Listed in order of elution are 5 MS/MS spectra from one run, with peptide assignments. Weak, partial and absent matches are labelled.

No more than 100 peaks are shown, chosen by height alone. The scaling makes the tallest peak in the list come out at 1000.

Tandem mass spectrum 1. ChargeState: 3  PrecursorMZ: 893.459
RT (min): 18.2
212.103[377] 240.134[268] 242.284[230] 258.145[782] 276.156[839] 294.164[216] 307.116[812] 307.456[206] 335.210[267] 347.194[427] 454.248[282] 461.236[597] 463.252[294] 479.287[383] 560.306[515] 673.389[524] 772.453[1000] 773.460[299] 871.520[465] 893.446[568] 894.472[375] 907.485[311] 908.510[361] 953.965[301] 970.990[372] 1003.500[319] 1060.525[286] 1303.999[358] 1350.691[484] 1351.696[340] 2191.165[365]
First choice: GKHRPTFTPNVDM[Oxidation]GDHVVIVNAEK selected as M+1
Chance of being right: 85%
Competing matches: none in contention
Interpreted peaks:
772.45: y7
276.16: y2
258.15: y2-H2O
461.24: y4
673.39: y6
560.31: y5
1350.69: b12
871.52: y8
347.19: y3
479.29: b4
212.10: int(PN)
1351.70: b12 iso1
907.49: b8-H2O
773.46: y7 iso1
463.25: b8++
454.25: b8-H2O++

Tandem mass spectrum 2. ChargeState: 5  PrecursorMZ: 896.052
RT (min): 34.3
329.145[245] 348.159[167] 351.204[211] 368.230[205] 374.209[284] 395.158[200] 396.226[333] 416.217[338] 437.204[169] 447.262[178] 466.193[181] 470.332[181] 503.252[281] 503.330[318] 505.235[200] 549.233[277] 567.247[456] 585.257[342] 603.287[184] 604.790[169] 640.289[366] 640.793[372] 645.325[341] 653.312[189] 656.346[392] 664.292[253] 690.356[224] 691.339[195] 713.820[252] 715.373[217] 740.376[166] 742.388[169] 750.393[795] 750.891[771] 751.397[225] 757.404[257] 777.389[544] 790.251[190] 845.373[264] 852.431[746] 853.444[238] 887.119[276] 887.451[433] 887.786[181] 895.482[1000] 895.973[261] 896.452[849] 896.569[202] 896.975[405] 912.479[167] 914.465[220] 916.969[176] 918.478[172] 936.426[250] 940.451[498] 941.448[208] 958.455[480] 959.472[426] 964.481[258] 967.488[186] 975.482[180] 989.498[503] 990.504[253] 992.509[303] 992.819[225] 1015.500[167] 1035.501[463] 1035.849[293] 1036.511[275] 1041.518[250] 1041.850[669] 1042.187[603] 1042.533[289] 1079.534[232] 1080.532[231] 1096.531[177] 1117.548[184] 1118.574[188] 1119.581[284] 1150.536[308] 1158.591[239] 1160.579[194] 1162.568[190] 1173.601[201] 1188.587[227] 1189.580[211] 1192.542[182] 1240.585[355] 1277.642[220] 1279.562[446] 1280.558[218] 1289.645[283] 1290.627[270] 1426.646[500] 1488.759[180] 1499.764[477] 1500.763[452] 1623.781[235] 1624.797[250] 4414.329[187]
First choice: EGPEATPYLPNAIFTTN[Ammonia-loss]PFVRPDDYGIPITAQHHDDKTVR
Chance of being right: 25%
Competing matches: EGPEATPYLPNAIFTTNPFVRPDDYGIPITAQ[Ammonia-loss]HHDDKTVR, 5%
These differ only in where the modification sits.
Interpreted peaks (top candidate):
750.39: y13-H2O++
750.89: y13-H2O++ iso1
852.43: y7-H2O
1041.85: y27+++
1042.19: y27+++ iso1
989.50: y8-H2O
940.45: b9-H2O
958.46: b9
1499.76: y13-H2O
567.25: b6-H2O
1500.76: y13-H2O iso1
1240.59: b12
585.26: b6
645.33: y11-H2O++
396.23: int(LPNA)
503.33: y4
374.21: int(PYL)
1289.65: y11-H2O
1290.63: y22++
845.37: b8
664.29: b7-H2O
990.50: y8-H2O iso1
1158.59: y20-H2O++
1079.53: y28+++
1188.59: y10-H2O
992.82: y26+++
751.40: y13-H2O++ iso2
715.37: y6-H2O
941.45: b9-H2O iso1
1173.60: y31+++
395.16: b4-H2O
1117.55: y9-H2O
466.19: b5-H2O
1488.76: y26++
916.97: y16-H2O++

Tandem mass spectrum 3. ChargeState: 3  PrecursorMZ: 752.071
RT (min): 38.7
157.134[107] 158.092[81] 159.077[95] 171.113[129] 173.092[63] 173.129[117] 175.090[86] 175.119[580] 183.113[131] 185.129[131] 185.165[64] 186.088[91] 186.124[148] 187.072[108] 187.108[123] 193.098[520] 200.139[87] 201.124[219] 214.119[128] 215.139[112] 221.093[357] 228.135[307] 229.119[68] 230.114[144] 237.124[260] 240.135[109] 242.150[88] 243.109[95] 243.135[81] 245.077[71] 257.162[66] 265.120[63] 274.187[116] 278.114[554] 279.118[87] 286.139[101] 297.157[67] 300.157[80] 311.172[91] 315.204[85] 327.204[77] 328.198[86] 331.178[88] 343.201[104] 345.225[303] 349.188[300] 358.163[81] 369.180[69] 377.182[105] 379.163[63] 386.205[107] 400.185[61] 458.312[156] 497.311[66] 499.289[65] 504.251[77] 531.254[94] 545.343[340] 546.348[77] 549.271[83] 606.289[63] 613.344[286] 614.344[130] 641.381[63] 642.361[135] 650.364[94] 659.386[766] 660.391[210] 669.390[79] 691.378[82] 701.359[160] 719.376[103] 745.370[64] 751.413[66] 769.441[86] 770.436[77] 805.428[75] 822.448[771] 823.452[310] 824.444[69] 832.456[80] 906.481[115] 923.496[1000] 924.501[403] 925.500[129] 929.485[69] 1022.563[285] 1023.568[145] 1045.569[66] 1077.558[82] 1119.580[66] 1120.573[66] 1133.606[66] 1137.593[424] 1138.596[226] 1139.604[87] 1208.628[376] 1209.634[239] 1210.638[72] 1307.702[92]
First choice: GYGVTAGILNVADVTYNSLAVR selected as M+1
Chance of being right: 99%
Competing matches: none in contention
Interpreted peaks:
923.50: y8
822.45: y7
659.39: y6
175.12: y1
278.11: b3
193.10: a2
1137.59: y10
924.50: y8 iso1
1208.63: y11
221.09: b2
545.34: y5
823.45: y7 iso1
228.14: int(LN)
345.23: y3
349.19: a4
1022.56: y9
237.12: int(TY-CO)
1209.63: y11 iso1
1138.60: y10 iso1
201.12: int(VT)
660.39: y6 iso1
701.36: b8-H2O
458.31: y4
186.12: int(NV-CO)
1023.57: y9 iso1
230.11: int(TAG)
642.36: y6-NH3
183.11: int(VT-H2O)
185.13: int(LA)
925.50: y8 iso2
171.11: int(GI)
214.12: int(NV)
173.13: int(VT-CO)
274.19: y2
187.07: int(AD)
157.13: int(LA-CO)
386.21: int(NSLA)
377.18: b4
343.20: int(TAGI)
719.38: b8
286.14: int(VAD)
159.08: int(AD-CO)
531.25: b6-H2O
1307.70: y12
242.15: int(AGI)
200.14: int(LN-CO)
1139.60: y10 iso2
279.12: b3 iso1
328.20: y3-NH3
549.27: b6
691.38: a8
158.09: y1-NH3
832.46: b9
327.20: int(LNV)
546.35: y5 iso1
805.43: y7-NH3
1210.64: y11 iso2
1120.57: y10-NH3
257.16: y2-NH3
1119.58: y10-H2O
1045.57: b11
606.29: b7
379.16: int(TYN)
641.38: y6-H2O
173.09: int(TA)
265.12: int(TY)
400.19: int(NVAD)

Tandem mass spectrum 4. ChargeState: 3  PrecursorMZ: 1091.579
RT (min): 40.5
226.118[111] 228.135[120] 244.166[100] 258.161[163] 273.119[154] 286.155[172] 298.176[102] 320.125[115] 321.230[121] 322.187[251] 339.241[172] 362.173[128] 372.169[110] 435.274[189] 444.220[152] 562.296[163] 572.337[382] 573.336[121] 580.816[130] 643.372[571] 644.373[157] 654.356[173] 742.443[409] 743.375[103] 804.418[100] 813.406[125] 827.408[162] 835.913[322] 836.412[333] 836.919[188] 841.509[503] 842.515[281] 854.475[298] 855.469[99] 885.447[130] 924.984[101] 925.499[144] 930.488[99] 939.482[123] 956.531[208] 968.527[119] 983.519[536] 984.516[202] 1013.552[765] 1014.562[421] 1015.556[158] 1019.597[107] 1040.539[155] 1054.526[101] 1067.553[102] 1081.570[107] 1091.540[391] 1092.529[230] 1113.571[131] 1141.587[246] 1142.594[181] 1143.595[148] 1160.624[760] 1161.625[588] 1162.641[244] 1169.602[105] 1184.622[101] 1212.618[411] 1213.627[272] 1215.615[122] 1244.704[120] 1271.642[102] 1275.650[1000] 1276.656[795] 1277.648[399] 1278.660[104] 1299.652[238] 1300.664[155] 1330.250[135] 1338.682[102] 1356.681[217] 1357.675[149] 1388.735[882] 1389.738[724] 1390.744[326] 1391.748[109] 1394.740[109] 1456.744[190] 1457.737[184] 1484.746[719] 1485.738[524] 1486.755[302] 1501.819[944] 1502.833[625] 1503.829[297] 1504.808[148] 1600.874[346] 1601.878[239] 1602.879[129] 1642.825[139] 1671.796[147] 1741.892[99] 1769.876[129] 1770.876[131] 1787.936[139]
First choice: TGERPLSIEGTASGQWVLLDFGDVVAHIFR selected as M+2
Chance of being right: 99%
Competing matches: none in contention
Interpreted peaks:
1275.65: y11
1501.82: y13
1388.74: y12
1276.66: y11 iso1
1013.55: y9
1160.62: y10
1389.74: y12 iso1
1484.75: b15
1502.83: y13 iso1
1161.63: y10 iso1
643.37: y5
983.52: b9
1485.74: b15 iso1
841.51: y7
1014.56: y9 iso1
1212.62: b12
742.44: y6
572.34: y4
1600.87: y14
836.41: b16++ iso1
1390.74: y12 iso2
835.91: b16++
854.48: b8
1503.83: y13 iso2
842.52: y7 iso1
1213.63: b12 iso1
322.19: y2
1141.59: b11
1601.88: y14 iso1
1299.65: b13
1356.68: b14
956.53: y8
984.52: b9 iso1
1456.74: a15
435.27: y3
836.92: b16++ iso2
1457.74: a15 iso1
1142.59: b11 iso1
654.36: b6
286.16: int(WV)
562.30: b11-H2O++
258.16: int(WV-CO)
827.41: b16-NH3++
644.37: y5 iso1
1300.66: b13 iso1
1040.54: b10
273.12: int(SGQ)
444.22: b4
1357.68: b14 iso1
1143.60: b11 iso2
1770.88: b17 iso1
580.82: y10++
885.45: b17++
1769.88: b17
1602.88: y14 iso2
1215.62: b23++
573.34: y4 iso1
320.13: int(DFG)
372.17: int(GQW)
1391.75: y12 iso3
1338.68: b14-H2O
298.18: int(PLS)
1184.62: a12
1741.89: a17

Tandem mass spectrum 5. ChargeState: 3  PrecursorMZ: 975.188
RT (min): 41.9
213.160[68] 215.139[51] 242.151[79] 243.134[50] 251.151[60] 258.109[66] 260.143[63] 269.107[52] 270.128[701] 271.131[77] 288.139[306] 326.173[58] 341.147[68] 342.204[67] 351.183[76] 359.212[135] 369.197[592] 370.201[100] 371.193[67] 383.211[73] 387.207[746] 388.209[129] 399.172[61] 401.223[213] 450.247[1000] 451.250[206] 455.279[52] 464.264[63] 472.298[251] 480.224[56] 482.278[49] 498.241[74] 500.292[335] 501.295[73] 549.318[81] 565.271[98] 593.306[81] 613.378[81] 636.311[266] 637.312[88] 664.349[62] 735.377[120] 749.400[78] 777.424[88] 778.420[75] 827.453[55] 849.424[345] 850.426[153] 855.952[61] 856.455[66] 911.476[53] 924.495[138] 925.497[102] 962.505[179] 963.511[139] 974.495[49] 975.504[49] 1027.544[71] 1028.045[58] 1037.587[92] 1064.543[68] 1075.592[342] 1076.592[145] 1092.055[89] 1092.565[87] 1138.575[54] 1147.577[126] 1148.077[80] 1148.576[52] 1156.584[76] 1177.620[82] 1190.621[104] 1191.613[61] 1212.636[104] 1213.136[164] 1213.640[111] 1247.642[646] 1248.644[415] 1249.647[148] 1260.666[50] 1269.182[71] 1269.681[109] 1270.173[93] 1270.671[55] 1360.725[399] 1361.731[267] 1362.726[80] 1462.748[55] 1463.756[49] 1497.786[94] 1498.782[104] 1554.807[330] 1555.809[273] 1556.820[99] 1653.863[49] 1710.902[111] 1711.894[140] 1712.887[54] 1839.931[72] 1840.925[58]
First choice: MK[Formyl]VILQETLEGVGHLGDLINVADGFAR
Chance of being right: 80%
Competing matches: [Formyl]-MKVILQETLEGVGHLGDLINVADGFAR, 5%
These differ only in where the modification sits.
Interpreted peaks (top candidate):
450.25: y4
387.21: b3
270.13: b2-H2O
1247.64: y12
369.20: b3-H2O
1248.64: y12 iso1
1360.73: y13
849.42: y8
1075.59: y10
500.29: b4
1554.81: y15
288.14: b2
1555.81: y15 iso1
1361.73: y13 iso1
636.31: y6
472.30: a4
451.25: y4 iso1
962.51: y9
1213.14: y23++ iso1
850.43: y8 iso1
1249.65: y12 iso2
1076.59: y10 iso1
1711.89: y17 iso1
963.51: y9 iso1
359.21: a3
388.21: b3 iso1
1147.58: y22-NH3++
735.38: y7
1710.90: y17
1213.64: y23++ iso2
1269.68: y24++ iso1
1498.78: y14 iso1
1190.62: y11
1212.64: y23++
370.20: b3-H2O iso1
1556.82: y15 iso2
565.27: y5
1497.79: y14
1270.17: y24++ iso2
1092.06: y21++
637.31: y6 iso1
1092.57: y21++ iso1
613.38: b5
1362.73: y13 iso2
1148.08: y22-NH3++ iso1
242.15: int(LQ)
749.40: y14++
271.13: b2-H2O iso1
501.30: b4 iso1
1839.93: y18
1269.18: y24++
1027.54: y20++
213.16: int(VI)
342.20: int(DLI)
371.19: int(LQE)
258.11: int(QE)
856.46: y17++ iso1
260.14: a2
855.95: y17++
251.15: int(HL)
1840.93: y18 iso1
1028.05: y20++ iso1
827.45: y16++
1270.67: y24++ iso3
1712.89: y17 iso2
911.48: y18-H2O++
1148.58: y22-NH3++ iso2
215.14: int(TL)
1260.67: y24-NH3++
243.13: int(LE)
482.28: b4-H2O
1653.86: y16

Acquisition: Species: Nitrospira moscoviensis. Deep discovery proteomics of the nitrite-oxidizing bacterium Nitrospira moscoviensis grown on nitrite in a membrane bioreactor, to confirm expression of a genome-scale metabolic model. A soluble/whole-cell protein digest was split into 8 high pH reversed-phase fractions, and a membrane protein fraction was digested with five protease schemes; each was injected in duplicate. Digest: trypsin. Analysis was carried out on Q Exactive.